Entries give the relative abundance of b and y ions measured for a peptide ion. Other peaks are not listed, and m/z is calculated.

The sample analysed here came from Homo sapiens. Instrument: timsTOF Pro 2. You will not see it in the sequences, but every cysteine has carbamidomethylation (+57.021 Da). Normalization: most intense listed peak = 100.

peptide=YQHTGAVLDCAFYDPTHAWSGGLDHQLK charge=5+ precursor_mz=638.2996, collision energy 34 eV
(292.13, 13) [b2]  (329.65, 19) [b6++]  (379.19, 35) [b7++]  (388.26, 18) [y3]  (429.19, 42) [b3]
(435.73, 30) [b8++]  (493.24, 30) [b9++]  (525.31, 25) [y4]  (530.24, 51) [b4]  (587.26, 22) [b5]
(640.34, 19) [y5]  (658.29, 49) [b6]  (674.84, 32) [y12++]  (725.37, 19) [y13++]  (753.43, 23) [y6]
(757.36, 40) [b7]  (773.89, 100) [y14++]  (810.45, 19) [y7]  (831.41, 59) [y15++]  (867.47, 13) [y8]
(870.45, 40) [b8]  (912.94, 17) [y16++]  (954.50, 39) [y9]  (985.47, 22) [b9]  (986.47, 22) [y17++]
(1140.58, 17) [y10]  (1145.50, 20) [b10]  (1211.62, 11) [y11]

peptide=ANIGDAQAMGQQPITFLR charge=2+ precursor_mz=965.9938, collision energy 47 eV
(288.20, 50) [y2]  (356.19, 58) [b4]  (435.27, 42) [y3]  (471.22, 64) [b5]  (536.32, 71) [y4]
(542.26, 42) [b6]  (649.40, 41) [y5]  (670.32, 67) [b7]  (741.35, 79) [b8]  (746.46, 100) [y6]
(872.39, 21) [b9]  (874.51, 31) [y7]  (929.41, 28) [b10]  (1002.57, 60) [y8]  (1057.47, 8) [b11]
(1059.59, 91) [y9]  (1185.53, 28) [b12]  (1190.64, 16) [y10]  (1261.67, 31) [y11]  (1389.73, 32) [y12]
(1496.72, 40) [b15]

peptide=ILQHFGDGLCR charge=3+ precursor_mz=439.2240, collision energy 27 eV
(335.15, 48) [y2]  (505.26, 67) [y4]  (601.79, 100) [y10++]  (677.30, 19) [y6]  (824.37, 63) [y7]
(961.43, 38) [y8]

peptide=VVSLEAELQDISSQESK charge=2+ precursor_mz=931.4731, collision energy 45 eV
(286.18, 36) [b3]  (399.26, 46) [b4]  (491.25, 44) [y4]  (528.30, 37) [b5]  (578.28, 100) [y5]
(599.34, 35) [b6]  (665.31, 67) [y6]  (728.38, 32) [b7]  (778.39, 33) [y7]  (893.42, 46) [y8]
(1021.48, 47) [y9]  (1084.55, 16) [b10]  (1134.56, 34) [y10]  (1263.61, 24) [y11]  (1463.69, 22) [y13]

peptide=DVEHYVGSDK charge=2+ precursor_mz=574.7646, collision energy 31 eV
(344.15, 100) [b3]  (349.17, 40) [y3]  (406.19, 53) [y4]  (481.20, 46) [b4]  (505.26, 31) [y5]
(644.27, 92) [b5]  (668.33, 30) [y6]  (743.34, 56) [b6]  (805.38, 63) [y7]  (887.39, 57) [b8]
(934.43, 28) [y8]  (1002.42, 38) [b9]

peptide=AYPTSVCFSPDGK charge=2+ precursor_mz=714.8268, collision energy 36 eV
(416.21, 36) [y4]  (433.21, 61) [b4]  (503.25, 48) [y5]  (650.31, 92) [y6]  (779.34, 40) [b7]
(810.35, 71) [y7]  (909.41, 82) [y8]  (996.45, 84) [y9]  (1097.49, 67) [y10]  (1194.55, 100) [y11]

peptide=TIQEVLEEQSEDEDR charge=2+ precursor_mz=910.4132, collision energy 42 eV
(343.20, 62) [b3]  (472.24, 100) [b4]  (534.22, 36) [y4]  (571.31, 67) [b5]  (663.26, 72) [y5]
(684.39, 60) [b6]  (750.29, 57) [y6]  (813.44, 39) [b7]  (878.35, 54) [y7]  (942.48, 45) [b8]
(1007.39, 28) [y8]  (1070.54, 68) [b9]  (1136.43, 39) [y9]  (1157.57, 15) [b10]  (1249.52, 45) [y10]
(1348.59, 25) [y11]  (1477.63, 53) [y12]

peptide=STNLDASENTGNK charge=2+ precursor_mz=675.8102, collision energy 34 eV
(533.27, 47) [y5]  (749.34, 45) [y7]  (820.38, 86) [y8]  (935.41, 84) [y9]  (1048.49, 100) [y10]